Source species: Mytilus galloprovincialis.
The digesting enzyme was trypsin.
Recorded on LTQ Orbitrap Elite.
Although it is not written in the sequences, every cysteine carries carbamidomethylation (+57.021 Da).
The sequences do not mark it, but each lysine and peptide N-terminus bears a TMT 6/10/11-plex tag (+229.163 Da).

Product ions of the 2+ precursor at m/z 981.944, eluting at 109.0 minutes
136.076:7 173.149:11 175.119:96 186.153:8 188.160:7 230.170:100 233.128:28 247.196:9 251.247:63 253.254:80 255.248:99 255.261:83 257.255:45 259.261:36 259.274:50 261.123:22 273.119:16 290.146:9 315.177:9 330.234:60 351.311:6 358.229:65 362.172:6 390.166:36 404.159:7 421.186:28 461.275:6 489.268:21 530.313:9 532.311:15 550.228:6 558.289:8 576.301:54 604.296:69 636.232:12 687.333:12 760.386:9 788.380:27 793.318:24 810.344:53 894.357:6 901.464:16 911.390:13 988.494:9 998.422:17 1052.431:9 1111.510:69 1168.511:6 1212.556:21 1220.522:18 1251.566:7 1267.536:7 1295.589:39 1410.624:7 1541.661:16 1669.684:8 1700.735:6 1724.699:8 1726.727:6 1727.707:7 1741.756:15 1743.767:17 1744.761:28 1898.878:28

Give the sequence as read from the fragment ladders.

From precursor m/z 981.944 and charge 2+, the neutral mass comes to 1961.873 Da.

The y series goes from the C-terminus, and its starting value is water plus a proton (19.018):
y1 175.119: +156.101 = R
y2 290.146: +115.027 = D
y3 421.186: +131.040 = M
y4 550.228: +129.042 = E
y6 810.344: +260.116 = tentatively L/I + M(+15.99), or P + Y, order unknown
y7 911.390: +101.046 = T
y8 998.422: +87.032 = S
y9 1111.510: +113.088 = L/I
y10 1212.556: +101.046 = T
What is left from the last y ion to MH+: 750.32 = an unassigned stretch

Starting from a proton (1.007), the b series reads from the N-terminus:
b1 358.229: +357.222 = Q with the terminal +229.16
b2 489.268: +131.039 = M
b3 604.296: +115.028 = D

Given the precursor mass, the b ion at 604.296 and the y ion at 1212.556 break bonds that are 147.04 apart: M(+15.99)

What the steps support is QMDM(ox)TLST<gap 260.116>EMDR; they leave the rest open. Mass does not tell L from I, so L stands for either.

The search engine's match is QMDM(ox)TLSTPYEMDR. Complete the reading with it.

PY weighs 260.116, for the gap of 260.116.
The peptide's calculated mass is 1961.874 Da.

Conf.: confident, 99%
Marked peaks: [(175.119, "y1"), (290.146, "y2"), (421.186, "y3"), (550.228, "y4"), (810.344, "y6"), (911.390, "y7"), (998.422, "y8"), (1111.510, "y9"), (1212.556, "y10"), (358.229, "b1"), (489.268, "b2"), (604.296, "b3"), (273.119, "y2-NH3"), (404.159, "y3-NH3"), (793.318, "y6-NH3"), (894.357, "y7-NH3"), (1295.589, "y11-CH4SO"), (1410.624, "y12-CH4SO"), (1541.661, "y13-CH4SO"), (687.333, "b4-CH4SO"), (788.380, "b5-CH4SO"), (901.464, "b6-CH4SO"), (988.494, "b7-CH4SO"), (330.234, "a1"), (461.275, "a2"), (576.301, "a3"), (362.172, "int(M(ox)TL)"), (390.166, "int(PYE)"), (636.232, "int(PYEMD)"), (136.076, "imm(Y)"), (230.170, "tag ion")]